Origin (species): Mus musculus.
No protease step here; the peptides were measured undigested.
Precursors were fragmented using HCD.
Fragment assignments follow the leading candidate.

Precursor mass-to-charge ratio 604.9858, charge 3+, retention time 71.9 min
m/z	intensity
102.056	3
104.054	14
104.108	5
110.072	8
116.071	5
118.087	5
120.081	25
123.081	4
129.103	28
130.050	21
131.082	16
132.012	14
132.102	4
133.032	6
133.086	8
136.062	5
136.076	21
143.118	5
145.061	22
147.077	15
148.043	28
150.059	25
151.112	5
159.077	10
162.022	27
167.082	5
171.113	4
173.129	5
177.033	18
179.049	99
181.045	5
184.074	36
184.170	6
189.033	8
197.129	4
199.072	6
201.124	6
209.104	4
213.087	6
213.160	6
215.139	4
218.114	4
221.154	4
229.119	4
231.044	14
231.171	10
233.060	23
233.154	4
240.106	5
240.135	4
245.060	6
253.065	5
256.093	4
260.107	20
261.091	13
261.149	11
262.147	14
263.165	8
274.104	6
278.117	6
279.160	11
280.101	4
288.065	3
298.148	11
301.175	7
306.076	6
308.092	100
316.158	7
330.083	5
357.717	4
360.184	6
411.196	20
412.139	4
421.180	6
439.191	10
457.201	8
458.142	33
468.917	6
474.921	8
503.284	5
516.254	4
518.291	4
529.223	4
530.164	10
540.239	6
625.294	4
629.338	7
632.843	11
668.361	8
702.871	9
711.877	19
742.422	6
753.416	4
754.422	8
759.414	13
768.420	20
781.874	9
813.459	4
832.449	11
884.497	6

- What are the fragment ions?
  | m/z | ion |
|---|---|
| 150.059 | y1 +M |
| 278.117 | y2 +Q |
| 159.077 | b2 +SA |
| 516.254 | b5 +SNR |
| 629.338 | b6 +I |
| 742.422 | b7 +I |
| 813.459 | b8 +A |
| 884.497 | b9 +A |
| 632.843 | b12 2+ +KDH |
| 668.361 | b13 2+ +A |
| 711.877 | b14 2+ +S |
| 768.420 | b15 2+ +I |
| 832.449 | b16 2+ +Q |
| 260.107 | y2-H2O |
| 261.091 | y2-NH3 |
| 702.871 | b14-H2O 2+ |
| 759.414 | b15-H2O 2+ |
| 131.082 | a2 |
| 218.114 | a3 |
| 104.054 | immonium M |
| 110.072 | immonium H |

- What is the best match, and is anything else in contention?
  SASNRIIAAKDHASIQM
Match confidence: 0.99
Other possibilities: none in contention